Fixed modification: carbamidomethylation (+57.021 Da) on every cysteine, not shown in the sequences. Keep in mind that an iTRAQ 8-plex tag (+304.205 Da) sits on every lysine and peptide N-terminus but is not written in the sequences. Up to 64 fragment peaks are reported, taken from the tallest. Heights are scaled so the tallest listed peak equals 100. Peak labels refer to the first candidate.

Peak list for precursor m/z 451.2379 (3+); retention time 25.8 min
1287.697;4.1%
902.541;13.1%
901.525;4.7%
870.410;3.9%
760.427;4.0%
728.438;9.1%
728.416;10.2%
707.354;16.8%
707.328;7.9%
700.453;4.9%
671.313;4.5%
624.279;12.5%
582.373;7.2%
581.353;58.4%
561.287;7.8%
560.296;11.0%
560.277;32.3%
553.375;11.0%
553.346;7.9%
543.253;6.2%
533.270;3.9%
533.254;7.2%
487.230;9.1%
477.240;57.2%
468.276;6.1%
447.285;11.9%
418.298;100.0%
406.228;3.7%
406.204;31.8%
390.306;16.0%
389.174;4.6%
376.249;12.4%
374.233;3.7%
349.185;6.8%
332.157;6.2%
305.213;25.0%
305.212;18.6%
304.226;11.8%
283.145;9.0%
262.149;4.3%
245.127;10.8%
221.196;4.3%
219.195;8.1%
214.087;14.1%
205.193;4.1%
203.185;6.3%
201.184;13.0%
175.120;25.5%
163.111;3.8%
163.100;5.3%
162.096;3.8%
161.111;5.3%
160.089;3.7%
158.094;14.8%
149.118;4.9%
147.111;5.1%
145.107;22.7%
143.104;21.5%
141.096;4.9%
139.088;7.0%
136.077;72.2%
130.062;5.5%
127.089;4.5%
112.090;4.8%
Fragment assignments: {"136.077": "Y immonium", "158.094": "y1-NH3", "175.120": "y1", "245.127": "y2-NH3", "262.149": "y2", "305.213": "intact tag", "332.157": "y3-NH3", "349.185": "y3", "389.174": "y4-NH3", "390.306": "a1", "406.204": "y4", "418.298": "b1", "477.240": "y5", "553.375": "a2", "560.277": "y6-CH4SO", "581.353": "b2", "624.279": "y6", "728.438": "b3", "870.410": "y8-CH4SO"}
Interpretation: IYFM(ox)AGSSR - 0.90
Molecular formula: C53[13C]7H94N15[15N]O17S; Precursor error: +0.7 ppm; Share of listed intensity explained: 58%; Measured neutral mass: 1350.692 Da; Residues the ladder does not order: none

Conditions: Species sampled: Felis catus. Conditions of this sample: time: 7 days post-infection. Digestion enzyme: trypsin. MS used: TripleTOF 5600.